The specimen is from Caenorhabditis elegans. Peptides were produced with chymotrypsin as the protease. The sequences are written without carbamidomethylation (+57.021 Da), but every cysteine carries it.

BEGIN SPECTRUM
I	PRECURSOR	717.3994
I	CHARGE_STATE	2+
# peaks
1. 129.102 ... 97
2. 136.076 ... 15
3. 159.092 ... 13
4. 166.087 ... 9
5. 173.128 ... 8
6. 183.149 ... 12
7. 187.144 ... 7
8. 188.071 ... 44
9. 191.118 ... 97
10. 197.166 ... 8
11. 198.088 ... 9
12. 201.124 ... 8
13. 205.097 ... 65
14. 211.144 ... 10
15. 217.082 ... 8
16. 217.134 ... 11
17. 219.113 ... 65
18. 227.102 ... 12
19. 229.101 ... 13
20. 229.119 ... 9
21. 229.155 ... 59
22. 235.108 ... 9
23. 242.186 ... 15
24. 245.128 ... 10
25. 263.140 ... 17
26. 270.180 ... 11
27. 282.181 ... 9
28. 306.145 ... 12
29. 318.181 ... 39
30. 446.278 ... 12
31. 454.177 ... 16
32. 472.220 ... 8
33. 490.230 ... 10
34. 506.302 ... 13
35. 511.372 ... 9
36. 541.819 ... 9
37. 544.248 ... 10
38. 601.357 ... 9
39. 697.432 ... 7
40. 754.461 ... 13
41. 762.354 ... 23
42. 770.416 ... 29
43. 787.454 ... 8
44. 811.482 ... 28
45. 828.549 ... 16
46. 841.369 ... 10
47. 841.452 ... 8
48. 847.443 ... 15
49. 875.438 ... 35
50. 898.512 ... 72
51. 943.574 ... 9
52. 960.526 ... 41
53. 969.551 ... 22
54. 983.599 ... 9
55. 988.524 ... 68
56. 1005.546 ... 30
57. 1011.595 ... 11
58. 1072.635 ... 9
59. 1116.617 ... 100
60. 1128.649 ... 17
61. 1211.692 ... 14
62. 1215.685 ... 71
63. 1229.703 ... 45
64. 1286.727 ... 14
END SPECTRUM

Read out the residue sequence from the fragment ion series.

Precursor record: m/z 717.3994 | charge 2+ | neutral mass 1432.784 Da.

Here is the y series, read from the C-terminus and starting from water plus a proton (19.018):
y1 205.097: +186.079 = W
y2 318.181: +113.084 = L/I
y3 446.278: +128.097 = K
y? 828.549: +382.271 = a gap of unknown composition
y? 943.574: +115.025 = D
y? 1128.649: +185.075 = a gap that may be A + N, or G + Q (this step gives no order)
y? 1215.685: +87.036 = S
y? 1286.727: +71.042 = A
Step from the last y ion to MH+: 147.06 = F

b-ion ladder, read starting at the N-terminus, from a single proton (1.007):
b2 219.113: +218.106 = a gap that may be A + F (this step gives no order)
b3 306.145: +87.032 = S
b? 762.354: +456.209 = a gap of unknown composition
b? 875.438: +113.084 = L/I
b? 988.524: +113.086 = L/I
b? 1116.617: +128.093 = K
b? 1229.703: +113.086 = L/I
From the last b ion to the whole peptide (MH+ - H2O): 186.08 = W

Joining the ladders at b 762.354 and y 828.549: 156.10 = R

So far the sequence reads FAS{185.075}DRLLKLW, with masses in place of the unread parts. L is written for L/I.

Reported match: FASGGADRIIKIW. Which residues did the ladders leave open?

Gap 185.075 -> GGA (185.080)
The whole peptide comes to 1432.783 Da, against 1432.784 measured.

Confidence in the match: firm
Matched peaks:
205.097 → y1
318.181 → y2
446.278 → y3
828.549 → y6
943.574 → y7
1128.649 → y10
1215.685 → y11
1286.727 → y12
219.113 → b2
306.145 → b3
762.354 → b8
875.438 → b9
988.524 → b10
1116.617 → b11
1229.703 → b12
1211.692 → b12-H2O
191.118 → a2
847.443 → a9
960.526 → a10
242.186 → IK internal
511.372 → RIIK internal
159.092 → imm W